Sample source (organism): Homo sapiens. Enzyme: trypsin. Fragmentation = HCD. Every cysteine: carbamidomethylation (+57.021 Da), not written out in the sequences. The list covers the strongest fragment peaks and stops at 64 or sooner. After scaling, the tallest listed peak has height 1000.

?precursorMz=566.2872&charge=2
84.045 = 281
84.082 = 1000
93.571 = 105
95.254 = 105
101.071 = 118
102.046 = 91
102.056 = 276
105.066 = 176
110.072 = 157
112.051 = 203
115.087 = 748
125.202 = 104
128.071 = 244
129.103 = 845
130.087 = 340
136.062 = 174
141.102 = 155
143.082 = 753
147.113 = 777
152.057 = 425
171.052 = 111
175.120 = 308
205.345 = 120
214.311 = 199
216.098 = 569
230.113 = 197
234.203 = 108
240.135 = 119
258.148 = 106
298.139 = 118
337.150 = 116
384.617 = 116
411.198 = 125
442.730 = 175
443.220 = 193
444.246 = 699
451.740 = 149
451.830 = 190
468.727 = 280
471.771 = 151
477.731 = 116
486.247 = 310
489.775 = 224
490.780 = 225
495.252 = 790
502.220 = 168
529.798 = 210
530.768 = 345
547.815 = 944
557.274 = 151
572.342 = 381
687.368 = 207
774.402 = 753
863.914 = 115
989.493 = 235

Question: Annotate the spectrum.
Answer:
- 147.113: y1 +K
- 444.246: y4 +PAE
- 572.342: y5 +K
- 687.368: y6 +D
- 774.402: y7 +S
- 989.493: y9 +SQ
- 495.252: y9²⁺
- 530.768: y10²⁺ +A
- 143.082: b2 +AA
- 230.113: b3 +S
- 129.103: y1-H2O
- 130.087: y1-NH3
- 258.148: y2-H2O
- 442.730: y8-H2O²⁺
- 443.220: y8-NH3²⁺
- 486.247: y9-H2O²⁺
- 115.087: a2
- 216.098: SQ internal
- 298.139: PAE internal
- 84.045: immonium E-H2O
- 84.082: immonium K-NH3
- 101.071: immonium Q
- 102.056: immonium E

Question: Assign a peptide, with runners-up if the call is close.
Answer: {"AASQSDKPAEK": "99%"}

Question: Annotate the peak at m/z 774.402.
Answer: That's y7 at m/z 774.402, in other words the last 7 residues (SDKPAEK), charge 1+.